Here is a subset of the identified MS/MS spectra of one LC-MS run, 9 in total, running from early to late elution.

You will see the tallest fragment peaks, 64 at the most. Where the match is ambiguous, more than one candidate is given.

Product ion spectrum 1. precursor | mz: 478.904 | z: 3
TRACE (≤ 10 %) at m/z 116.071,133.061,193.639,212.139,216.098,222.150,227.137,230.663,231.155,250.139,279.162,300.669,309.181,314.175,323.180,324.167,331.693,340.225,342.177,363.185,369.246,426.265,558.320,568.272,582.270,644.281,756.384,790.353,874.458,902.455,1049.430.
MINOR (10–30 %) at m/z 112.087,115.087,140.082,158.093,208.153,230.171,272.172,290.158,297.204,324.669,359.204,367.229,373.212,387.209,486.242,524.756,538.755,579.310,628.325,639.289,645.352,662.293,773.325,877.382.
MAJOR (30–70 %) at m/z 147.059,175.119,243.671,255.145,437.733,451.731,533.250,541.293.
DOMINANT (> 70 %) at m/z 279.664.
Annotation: {"175.119": "y1", "272.172": "y2", "359.204": "y3", "533.250": "y4", "662.293": "y5", "790.353": "y6", "877.382": "y7", "1049.430": "y9", "193.639": "b1^2+", "222.150": "b2^2+", "558.320": "b3", "279.664": "b3^2+", "645.352": "b4", "323.180": "b4^2+", "387.209": "b5^2+", "902.455": "b6", "451.731": "b6^2+", "538.755": "b7^2+", "582.270": "b8^2+", "158.093": "y1-NH3", "255.145": "y2-NH3", "342.177": "y3-NH3", "644.281": "y5-H2O", "773.325": "y6-NH3", "426.265": "b2-NH3", "541.293": "b3-NH3", "628.325": "b4-NH3", "314.175": "b4-H2O^2+", "756.384": "b5-NH3", "874.458": "a6", "216.098": "internal-SQ", "112.087": "imm R-NH3", "230.171": "whole tag"}
Suggested sequence: [+229.1629]-RGDSQEC[+71.0371]SPR
Confidence: 90%
Source protein: Chromatin assembly factor 1 subunit A (CHAF1A, Q13111) | Neutral mass: 1433.690 Da

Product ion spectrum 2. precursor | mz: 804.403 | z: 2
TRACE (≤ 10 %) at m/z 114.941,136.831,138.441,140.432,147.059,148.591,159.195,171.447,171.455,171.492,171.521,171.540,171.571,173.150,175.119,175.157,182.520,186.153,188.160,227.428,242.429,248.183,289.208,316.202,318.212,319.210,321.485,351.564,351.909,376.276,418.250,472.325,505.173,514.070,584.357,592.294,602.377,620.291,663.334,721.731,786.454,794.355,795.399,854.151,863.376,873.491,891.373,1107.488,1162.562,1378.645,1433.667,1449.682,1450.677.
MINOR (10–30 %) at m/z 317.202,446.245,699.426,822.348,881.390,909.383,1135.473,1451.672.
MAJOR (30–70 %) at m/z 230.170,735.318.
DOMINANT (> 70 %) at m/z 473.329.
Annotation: {"376.276": "y1", "473.329": "y2", "602.377": "y3", "699.426": "y4", "786.454": "y5", "873.491": "y6", "1162.562": "y8", "317.202": "b1", "446.245": "b2", "620.291": "b3", "735.318": "b4", "822.348": "b5", "909.383": "b6", "1135.473": "b8", "584.357": "y3-H2O", "891.373": "b6-H2O", "289.208": "a1", "418.250": "a2", "592.294": "a3", "794.355": "a5", "881.390": "a6", "1107.488": "a8", "795.399": "precursor-H2O^2+", "230.170": "whole tag"}
Suggested sequence: [+229.1629]-SEC[+71.0371]DSSPEPK[+229.1629]
Confidence: 90%
Source protein: Serine/arginine repetitive matrix protein 2 (SRRM2, Q9UQ35) | Neutral mass: 1606.791 Da

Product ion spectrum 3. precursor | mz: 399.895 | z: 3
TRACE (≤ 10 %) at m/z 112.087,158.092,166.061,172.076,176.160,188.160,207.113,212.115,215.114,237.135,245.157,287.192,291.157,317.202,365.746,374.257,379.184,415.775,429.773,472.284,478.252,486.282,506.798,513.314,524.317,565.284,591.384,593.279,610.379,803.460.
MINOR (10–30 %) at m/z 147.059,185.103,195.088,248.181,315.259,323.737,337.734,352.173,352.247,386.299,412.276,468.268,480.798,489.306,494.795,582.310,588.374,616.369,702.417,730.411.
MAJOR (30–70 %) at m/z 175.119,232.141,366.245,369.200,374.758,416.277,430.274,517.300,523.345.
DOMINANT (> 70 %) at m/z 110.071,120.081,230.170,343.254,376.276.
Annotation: {"175.119": "y1", "232.141": "y2", "369.200": "y3", "185.103": "y3^2+", "468.268": "y4", "582.310": "y5", "343.254": "b1", "517.300": "b2", "616.369": "b3", "730.411": "b4", "158.092": "y1-NH3", "215.114": "y2-NH3", "352.173": "y3-NH3", "565.284": "y5-NH3", "315.259": "a1", "489.306": "a2", "588.374": "a3", "702.417": "a4", "110.071": "imm H", "112.087": "imm R-NH3", "230.170": "whole tag"}
Suggested sequence: [+229.1629]-IC[+71.0371]VNVHGR
Confidence: 90%
Source protein: Kinesin-like protein KIF13B (KIF13B, Q9NQT8) | Neutral mass: 1196.663 Da

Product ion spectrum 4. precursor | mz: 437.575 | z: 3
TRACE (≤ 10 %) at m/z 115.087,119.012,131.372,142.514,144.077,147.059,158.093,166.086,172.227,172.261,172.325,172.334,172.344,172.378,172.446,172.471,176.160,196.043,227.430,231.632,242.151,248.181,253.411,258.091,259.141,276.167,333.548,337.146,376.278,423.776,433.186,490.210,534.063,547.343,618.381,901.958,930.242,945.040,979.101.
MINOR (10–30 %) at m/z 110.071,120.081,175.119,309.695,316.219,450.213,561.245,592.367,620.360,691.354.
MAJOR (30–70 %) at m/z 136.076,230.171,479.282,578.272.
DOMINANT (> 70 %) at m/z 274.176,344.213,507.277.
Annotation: {"175.119": "y1", "276.167": "y2", "450.213": "y3", "578.272": "y4", "691.354": "y5", "344.213": "b1", "507.277": "b2", "620.360": "b3", "158.093": "y1-NH3", "259.141": "y2-NH3", "433.186": "y3-NH3", "561.245": "y4-NH3", "316.219": "a1", "479.282": "a2", "592.367": "a3", "242.151": "internal-LQ", "136.076": "imm Y", "230.171": "whole tag"}
Suggested sequence: [+229.1629]-NYLLQC[+71.0371]TR
Confidence: 90%
Source protein: Vacuolar protein sorting-associated protein 35 (VPS35, Q96QK1) | Neutral mass: 1309.703 Da

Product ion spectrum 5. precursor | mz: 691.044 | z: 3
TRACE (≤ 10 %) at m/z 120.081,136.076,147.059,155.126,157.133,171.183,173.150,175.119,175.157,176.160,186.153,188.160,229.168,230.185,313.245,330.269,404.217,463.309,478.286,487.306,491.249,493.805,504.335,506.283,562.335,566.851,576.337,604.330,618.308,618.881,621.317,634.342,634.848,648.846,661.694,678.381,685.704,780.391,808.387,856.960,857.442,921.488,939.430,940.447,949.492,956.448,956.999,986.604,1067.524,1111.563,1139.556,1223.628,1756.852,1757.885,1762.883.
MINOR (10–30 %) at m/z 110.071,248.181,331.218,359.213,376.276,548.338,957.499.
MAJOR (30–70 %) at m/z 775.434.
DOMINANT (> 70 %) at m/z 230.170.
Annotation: {"376.276": "y1", "504.335": "y2", "678.381": "y3", "775.434": "y4", "566.851": "y5^2+", "856.960": "y9^2+", "359.213": "b1", "506.283": "b2", "634.342": "b3", "808.387": "b4", "939.430": "b5", "648.846": "b6^2+", "487.306": "y2-NH3", "331.218": "a1", "478.286": "a2", "780.391": "a4", "120.081": "imm F", "230.170": "whole tag"}
Suggested sequence: [+229.1629]-EFQC[+71.0371]MK[+229.1629]PC[+71.0371]QK[+229.1629]
Confidence: 90%
Source protein: NFX1-type zinc finger-containing protein 1 (ZNFX1, Q9P2E3) | Neutral mass: 2070.110 Da

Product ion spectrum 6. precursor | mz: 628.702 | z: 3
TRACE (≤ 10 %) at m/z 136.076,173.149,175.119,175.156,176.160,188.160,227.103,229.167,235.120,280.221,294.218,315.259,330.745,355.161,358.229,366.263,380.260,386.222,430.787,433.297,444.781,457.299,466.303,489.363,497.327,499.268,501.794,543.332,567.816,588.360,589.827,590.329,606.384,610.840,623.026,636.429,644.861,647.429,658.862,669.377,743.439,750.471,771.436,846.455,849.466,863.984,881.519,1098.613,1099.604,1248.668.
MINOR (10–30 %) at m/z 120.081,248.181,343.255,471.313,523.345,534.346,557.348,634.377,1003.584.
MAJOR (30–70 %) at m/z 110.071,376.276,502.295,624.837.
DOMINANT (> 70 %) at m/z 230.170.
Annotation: {"376.276": "y1", "523.345": "y2", "636.429": "y3", "750.471": "y4", "881.519": "y5", "294.218": "b1^2+", "380.260": "b3^2+", "444.781": "b4^2+", "1003.584": "b5", "502.295": "b5^2+", "567.816": "b6^2+", "1248.668": "b7", "624.837": "b7^2+", "623.026": "precursor-NH3^3+", "120.081": "imm F", "230.170": "whole tag"}
Suggested sequence: (tmt)-K(tmt)TAEDMNLFK(tmt)
Confidence: 99%
Modifications: a TMT 6/10/11-plex tag on the N-terminus, a TMT 6/10/11-plex tag on K1 and a TMT 6/10/11-plex tag on K10 | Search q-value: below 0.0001 | Source protein: Acyl-CoA 6-desaturase (FADS2, O95864) | Neutral mass: 1883.084 Da

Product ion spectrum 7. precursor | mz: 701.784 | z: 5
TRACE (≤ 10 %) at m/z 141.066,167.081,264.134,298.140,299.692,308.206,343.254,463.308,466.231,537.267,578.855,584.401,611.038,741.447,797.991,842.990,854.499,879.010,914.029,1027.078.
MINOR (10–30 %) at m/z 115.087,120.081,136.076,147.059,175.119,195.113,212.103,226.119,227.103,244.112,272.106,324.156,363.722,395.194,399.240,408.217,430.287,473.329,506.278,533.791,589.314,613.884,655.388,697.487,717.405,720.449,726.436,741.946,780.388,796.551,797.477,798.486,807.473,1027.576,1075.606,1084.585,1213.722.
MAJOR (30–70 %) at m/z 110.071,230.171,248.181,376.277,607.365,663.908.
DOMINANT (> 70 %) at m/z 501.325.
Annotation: {"175.119": "y1", "655.388": "y6", "578.855": "y9^2+", "1213.722": "y10", "607.365": "y10^2+", "663.908": "y11^2+", "720.449": "y12^2+", "807.473": "y13^2+", "842.990": "y14^2+", "914.029": "y16^2+", "1027.078": "y18^2+", "1075.606": "y19^2+", "717.405": "y19^3+", "430.287": "b2", "501.325": "b3", "726.436": "b5", "797.477": "b6", "854.499": "b7", "1084.585": "b9", "473.329": "a3", "298.140": "internal-PEA", "324.156": "internal-PPE", "395.194": "internal-PPEA", "466.231": "internal-PPEAA", "537.267": "internal-PPEAAA", "230.171": "whole tag", "1027.576": "y18^2+ 13C"}
Suggested sequence: [+229.1629]-SLAPQAGTEPC[+71.0371]PPEAAAC[+71.0371]LLGGSK[+229.1629]PVNLGR
Confidence: 90%
Source protein: Cation-independent mannose-6-phosphate receptor (IGF2R, P11717) | Neutral mass: 3503.884 Da

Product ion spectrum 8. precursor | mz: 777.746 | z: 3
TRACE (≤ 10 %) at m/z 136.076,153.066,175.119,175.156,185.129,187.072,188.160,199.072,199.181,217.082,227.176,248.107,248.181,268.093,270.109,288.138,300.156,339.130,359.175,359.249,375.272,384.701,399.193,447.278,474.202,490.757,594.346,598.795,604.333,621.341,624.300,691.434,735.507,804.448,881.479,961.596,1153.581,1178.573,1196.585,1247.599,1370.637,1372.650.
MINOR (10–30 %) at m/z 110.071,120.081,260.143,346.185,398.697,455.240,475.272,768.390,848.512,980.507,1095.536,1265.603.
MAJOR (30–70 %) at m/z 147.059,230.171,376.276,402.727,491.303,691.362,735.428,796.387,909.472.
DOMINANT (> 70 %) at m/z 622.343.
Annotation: {"376.276": "y1", "491.303": "y2", "735.428": "y4", "848.512": "y5", "961.596": "y6", "475.272": "b3", "622.343": "b4", "796.387": "b5", "909.472": "b6", "980.507": "b7", "1095.536": "b8", "1196.585": "b9", "1370.637": "b10", "359.249": "y1-NH3", "604.333": "b4-H2O", "1178.573": "b9-H2O", "447.278": "a3", "594.346": "a4", "768.390": "a5", "881.479": "a6", "185.129": "internal-LA", "187.072": "internal-AD", "199.072": "internal-DT-H2O", "199.181": "internal-LL-CO", "217.082": "internal-DT", "227.176": "internal-LL", "260.143": "internal-C[+71.0371]L-CO", "288.138": "internal-C[+71.0371]L", "300.156": "internal-LAD", "359.175": "internal-C[+71.0371]LA", "474.202": "internal-C[+71.0371]LAD", "120.081": "imm F", "230.171": "whole tag"}
Suggested sequence: [+229.1629]-SGTFC[+71.0371]LADTC[+71.0371]LLLMDK[+229.1629]
Confidence: 90%
Source protein: Tyrosine-protein phosphatase non-receptor type 1 (PTPN1, P18031) | Neutral mass: 2330.216 Da

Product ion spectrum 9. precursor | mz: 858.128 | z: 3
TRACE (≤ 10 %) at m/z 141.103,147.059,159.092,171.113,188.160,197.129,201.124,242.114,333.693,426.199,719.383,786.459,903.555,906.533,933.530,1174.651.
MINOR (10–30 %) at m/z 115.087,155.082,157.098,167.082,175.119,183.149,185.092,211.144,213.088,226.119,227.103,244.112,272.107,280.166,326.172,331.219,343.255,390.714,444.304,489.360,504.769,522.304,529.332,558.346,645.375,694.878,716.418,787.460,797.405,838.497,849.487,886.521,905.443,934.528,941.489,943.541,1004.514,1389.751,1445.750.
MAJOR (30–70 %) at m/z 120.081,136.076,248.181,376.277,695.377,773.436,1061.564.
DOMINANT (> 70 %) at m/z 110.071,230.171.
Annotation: {"175.119": "y1", "522.304": "y4", "849.487": "y7", "1061.564": "y9", "1174.651": "y10", "1445.750": "y12", "331.219": "b1", "444.304": "b2", "558.346": "b3", "645.375": "b4", "716.418": "b5", "773.436": "b6", "886.521": "b7", "943.541": "b8", "242.114": "internal-GPS", "326.172": "internal-LPD", "120.081": "imm F", "230.171": "whole tag"}
Suggested sequence: [+229.1629]-TINSAGLGPSPC[+71.0371]LPDLVDFVTR
Confidence: 90%
Source protein: Zinc finger protein 318 (ZNF318, Q5VUA4) | Neutral mass: 2571.362 Da

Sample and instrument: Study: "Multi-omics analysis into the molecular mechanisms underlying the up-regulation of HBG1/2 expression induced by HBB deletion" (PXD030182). Organism(s): Homo sapiens. The sample: strain: HUDEP2; material: cells; mixed conditions: wild type and HBB knockout. Enzyme used for proteolysis: trypsin. Instrument: LTQ Orbitrap, HCD.